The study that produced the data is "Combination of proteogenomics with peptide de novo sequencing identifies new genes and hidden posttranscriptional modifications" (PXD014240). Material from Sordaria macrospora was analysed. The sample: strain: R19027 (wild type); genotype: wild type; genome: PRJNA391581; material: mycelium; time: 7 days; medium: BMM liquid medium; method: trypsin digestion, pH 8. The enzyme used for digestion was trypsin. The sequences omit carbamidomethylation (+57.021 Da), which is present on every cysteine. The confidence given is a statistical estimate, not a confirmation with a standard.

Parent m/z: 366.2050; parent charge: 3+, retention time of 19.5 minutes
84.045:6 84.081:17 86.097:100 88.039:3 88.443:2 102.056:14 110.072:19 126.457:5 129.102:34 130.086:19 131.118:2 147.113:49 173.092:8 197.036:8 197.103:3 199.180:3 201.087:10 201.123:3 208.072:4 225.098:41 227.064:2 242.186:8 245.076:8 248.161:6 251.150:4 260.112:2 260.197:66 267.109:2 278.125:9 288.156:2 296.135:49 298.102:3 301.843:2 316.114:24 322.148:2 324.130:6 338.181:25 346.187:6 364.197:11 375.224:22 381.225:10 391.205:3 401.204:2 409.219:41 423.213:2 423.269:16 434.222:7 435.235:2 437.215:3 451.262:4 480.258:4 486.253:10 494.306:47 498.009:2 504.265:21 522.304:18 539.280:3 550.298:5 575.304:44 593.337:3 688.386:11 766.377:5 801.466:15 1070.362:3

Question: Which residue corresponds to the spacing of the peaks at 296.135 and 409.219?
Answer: The gap equals 113.084 and corresponds to leucine or isoleucine (L/I), which has a residue mass of 113.084.

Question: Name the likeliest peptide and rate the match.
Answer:
1. ASHLIAEDLK, 99%

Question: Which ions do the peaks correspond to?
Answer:
86.097 → imm(L/I)
260.197 → y2
296.135 → b3
147.113 → y1
494.306 → a5
575.304 → y5
225.098 → int(SH)
409.219 → b4
129.102 → y1-H2O
338.181 → int(SHL)
316.114 → int(AED)
375.224 → y3
504.265 → y4
110.072 → imm(H)
130.086 → y1-NH3
522.304 → b5
84.081 → imm(K-NH3)
801.466 → y7
102.056 → imm(E)
688.386 → y6
381.225 → a4
201.087 → int(AE)
486.253 → y4-H2O
278.125 → b3-H2O
245.076 → int(ED)
173.092 → int(AE-CO)
242.186 → y2-H2O
84.045 → imm(E-H2O)
251.150 → int(HL)
391.205 → b4-H2O
88.039 → imm(D)
593.337 → b6
197.103 → int(SH-CO)
298.102 → int(AED-H2O)
288.156 → y5++
Apparently also in the isolation window: EHGIIIADTK, charge 3, m/z 366.20; its peaks: y2 248.161, b2 267.109, b3 324.130, y4 434.222, b4 437.215, b5 550.298